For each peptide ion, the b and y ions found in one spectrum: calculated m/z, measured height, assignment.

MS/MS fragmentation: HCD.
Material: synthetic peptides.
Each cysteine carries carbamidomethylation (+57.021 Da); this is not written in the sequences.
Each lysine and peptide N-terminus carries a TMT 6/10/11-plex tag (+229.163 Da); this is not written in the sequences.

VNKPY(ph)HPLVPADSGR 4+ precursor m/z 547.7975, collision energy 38
175.119 0.080 [y(1)]
301.648 0.200 [y(6) 2+]
319.172 0.290 [y(3)]
329.239 0.020 [b(1)]
351.182 0.020 [y(7) 2+]
400.773 0.130 [b(3) 2+]
426.565 0.450 [b(6) 3+]
434.199 0.080 [y(4)]
449.300 0.010 [b(4) 2+]
456.251 0.020 [y(9) 2+]
458.916 0.110 [b(7) 3+]
496.611 0.160 [b(8) 3+]
505.237 0.120 [y(5)]
529.634 0.050 [b(9) 3+]
570.815 0.210 [b(5) 2+]
602.289 1.000 [y(6)]
639.344 0.930 [b(6) 2+]
701.358 0.200 [y(7)]
744.412 0.060 [b(8) 2+]
793.947 0.020 [b(9) 2+]
800.539 0.020 [b(3)]
814.442 0.050 [y(8)]
911.495 0.060 [y(9)]

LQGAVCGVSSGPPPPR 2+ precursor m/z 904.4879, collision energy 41
175.119 0.250 [y(1)]
272.172 0.120 [y(2)]
343.254 1.000 [b(1)]
369.224 0.260 [y(3)]
466.277 0.300 [y(4)]
471.313 0.590 [b(2)]
528.334 0.560 [b(3)]
563.330 0.560 [y(5)]
599.371 0.900 [b(4)]
605.306 0.010 [y(12) 2+]
620.352 0.290 [y(6)]
698.440 0.610 [b(5)]
707.383 0.150 [y(7)]
794.416 0.180 [y(8)]
858.471 0.290 [b(6)]
893.484 0.060 [y(9)]
915.492 0.580 [b(7)]
950.505 0.210 [y(10)]
1014.560 0.180 [b(8)]
1101.592 0.080 [b(9)]
1110.536 0.220 [y(11)]
1188.624 0.070 [b(10)]
1209.604 0.130 [y(12)]
1245.646 0.230 [b(11)]
1280.642 0.070 [y(13)]
1337.663 0.230 [y(14)]
1465.722 0.170 [y(15)]

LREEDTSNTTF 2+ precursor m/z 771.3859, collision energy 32
166.086 0.536 [y(1)]
267.134 0.964 [y(2)]
343.254 0.071 [b(1)]
368.182 0.071 [y(3)]
436.737 1.000 [b(5) 2+]
487.261 0.089 [b(6) 2+]
499.355 0.107 [b(2)]
530.777 0.179 [b(7) 2+]
587.799 0.750 [b(8) 2+]
628.398 0.107 [b(3)]
638.323 0.714 [b(9) 2+]
670.304 0.054 [y(6)]
688.846 0.303 [b(10) 2+]
757.441 0.125 [b(4)]
872.468 0.625 [b(5)]
973.515 0.107 [b(6)]
1060.547 0.161 [b(7)]
1174.590 0.322 [b(8)]
1275.638 0.107 [b(9)]

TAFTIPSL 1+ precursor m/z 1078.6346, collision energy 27
316.187 0.040 [y(3)]
331.218 0.030 [b(1)]
402.255 0.060 [b(2)]
549.323 0.120 [b(3)]
650.371 0.440 [b(4)]
677.387 0.010 [y(6)]
763.455 1.000 [b(5)]
860.508 0.010 [b(6)]
947.540 0.060 [b(7)]

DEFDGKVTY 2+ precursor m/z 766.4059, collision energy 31
182.081 0.010 [y(1)]
283.129 0.010 [y(2)]
345.197 0.180 [b(1)]
474.240 0.240 [b(2)]
575.811 0.190 [b(6) 2+]
594.311 0.020 [y(8) 2+]
621.308 0.160 [b(3)]
625.345 0.190 [b(7) 2+]
675.869 0.180 [b(8) 2+]
736.335 1.000 [b(4)]
739.455 0.040 [y(4)]
793.357 0.040 [b(5)]
796.477 0.900 [y(5)]
911.504 0.220 [y(6)]
1058.572 0.120 [y(7)]
1150.615 0.020 [b(6)]
1187.615 0.100 [y(8)]

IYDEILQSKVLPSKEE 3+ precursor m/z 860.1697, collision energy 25
343.254 0.290 [b(1)]
506.318 0.050 [b(2)]
621.345 0.380 [b(3)]
694.432 0.100 [y(8) 2+]
737.948 0.190 [y(9) 2+]
750.387 0.070 [b(4)]
774.956 0.360 [b(9) 2+]
801.977 0.140 [y(10) 2+]
818.446 0.620 [y(5)]
824.490 0.590 [b(10) 2+]
858.519 0.090 [y(11) 2+]
863.471 0.050 [b(5)]
881.032 1.000 [b(11) 2+]
915.061 0.090 [y(12) 2+]
931.530 0.190 [y(6)]
976.555 0.040 [b(6)]
979.582 0.320 [y(13) 2+]
1037.096 0.050 [y(14) 2+]
1118.627 0.120 [y(15) 2+]

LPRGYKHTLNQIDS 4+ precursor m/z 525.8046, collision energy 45
106.050 0.220 [y(1)]
221.077 0.230 [y(2)]
298.708 0.070 [b(3) 2+]
327.218 0.020 [b(4) 2+]
343.254 0.260 [b(1)]
391.922 0.220 [b(6) 3+]
437.608 0.560 [b(7) 3+]
462.219 0.020 [y(4)]
471.291 0.360 [b(8) 3+]
508.985 0.210 [b(9) 3+]
547.000 1.000 [b(10) 3+]
587.379 0.060 [b(6) 2+]
589.686 0.250 [b(11) 3+]
596.408 0.020 [b(3)]
627.381 0.030 [b(12) 3+]
655.909 0.040 [b(7) 2+]
706.432 0.050 [b(8) 2+]
762.974 0.020 [b(9) 2+]
819.996 0.160 [b(10) 2+]

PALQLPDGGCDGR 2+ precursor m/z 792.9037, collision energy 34
175.119 0.070 [y(1)]
232.140 0.790 [y(2)]
327.223 0.010 [b(1)]
347.167 0.020 [y(3)]
398.260 0.340 [b(2)]
511.344 0.310 [b(3)]
564.219 0.020 [y(5)]
621.241 1.000 [y(6)]
639.403 0.610 [b(4)]
736.268 0.020 [y(7)]
752.487 0.390 [b(5)]
833.321 0.290 [y(8)]
946.405 0.110 [y(9)]
964.567 0.220 [b(7)]
1021.588 0.010 [b(8)]
1074.463 0.050 [y(10)]
1078.609 0.020 [b(9)]
1187.547 0.060 [y(11)]
1258.584 0.030 [y(12)]
1353.667 0.060 [b(11)]

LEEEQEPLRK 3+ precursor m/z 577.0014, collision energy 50
266.692 0.020 [y(2) 2+]
323.234 0.030 [y(3) 2+]
343.254 0.660 [b(1)]
371.760 0.220 [y(4) 2+]
376.276 0.820 [y(1)]
472.297 1.000 [b(2)]
500.311 0.030 [y(6) 2+]
532.377 0.020 [y(2)]
564.832 0.020 [y(7) 2+]
601.339 0.940 [b(3)]
693.875 0.010 [y(9) 2+]
730.382 0.600 [b(4)]
742.514 0.110 [y(4)]
858.441 0.210 [b(5)]
987.483 0.090 [b(6)]
999.615 0.020 [y(6)]
1084.536 0.020 [b(7)]
1128.657 0.010 [y(7)]
1257.700 0.010 [y(8)]
1386.743 0.010 [y(9)]

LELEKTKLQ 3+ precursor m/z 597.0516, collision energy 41
147.076 0.380 [y(1)]
260.160 0.040 [y(2)]
343.254 0.510 [b(1)]
472.297 1.000 [b(2)]
536.344 0.090 [b(5) 2+]
538.366 0.230 [y(5) 2+]
585.381 0.370 [b(3)]
586.868 0.140 [b(6) 2+]
602.887 0.180 [y(6) 2+]
617.418 0.340 [y(3)]
659.429 0.290 [y(7) 2+]
714.424 0.580 [b(4)]
718.466 0.430 [y(4)]
723.950 0.310 [y(8) 2+]
1075.724 0.080 [y(5)]

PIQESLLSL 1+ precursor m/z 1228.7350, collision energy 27
440.307 0.180 [b(2)]
568.366 0.160 [b(3)]
697.408 0.300 [b(4)]
784.440 0.260 [b(5)]
897.524 0.590 [b(6)]
1010.608 1.000 [b(7)]
1097.640 0.440 [b(8)]

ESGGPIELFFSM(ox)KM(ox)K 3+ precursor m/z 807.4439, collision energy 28
359.213 1.000 [b(1)]
376.276 0.690 [y(1)]
440.788 0.140 [y(3) 2+]
446.245 0.330 [b(2)]
503.266 0.250 [b(3)]
514.306 0.150 [y(4) 2+]
523.311 0.250 [y(2)]
557.822 0.240 [y(5) 2+]
560.288 0.390 [b(4)]
631.356 0.290 [y(6) 2+]
704.890 0.300 [y(7) 2+]
761.432 0.440 [y(8) 2+]
770.425 0.340 [b(6)]
880.569 0.090 [y(3)]
899.467 0.880 [b(7)]
949.510 0.170 [b(13) 2+]
988.044 0.100 [y(13) 2+]
1012.551 0.390 [b(8)]
1023.028 0.120 [b(14) 2+]
1031.559 0.310 [y(14) 2+]
1114.636 0.130 [y(5)]
1159.620 0.180 [b(9)]
1261.705 0.090 [y(6)]
1306.688 0.100 [b(10)]

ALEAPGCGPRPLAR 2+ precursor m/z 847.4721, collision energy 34
175.119 0.480 [y(1)]
246.156 0.040 [y(2)]
301.207 0.470 [b(1)]
414.291 0.310 [b(2)]
456.293 0.390 [y(4)]
540.790 0.110 [y(10) 2+]
543.334 1.000 [b(3)]
576.309 0.620 [y(11) 2+]
614.371 0.580 [b(4)]
619.829 0.100 [b(10) 2+]
640.830 0.040 [y(12) 2+]
697.372 0.090 [y(13) 2+]
709.447 0.050 [y(6)]
711.424 0.030 [b(5)]
724.898 0.060 [b(12) 2+]
760.416 0.210 [b(13) 2+]
766.468 0.060 [y(7)]
928.476 0.110 [b(7)]
985.497 0.090 [b(8)]
1080.573 0.230 [y(10)]
1151.610 0.280 [y(11)]
1238.651 0.190 [b(10)]
1280.653 0.060 [y(12)]
1393.737 0.050 [y(13)]
1448.788 0.050 [b(12)]
1519.825 0.200 [b(13)]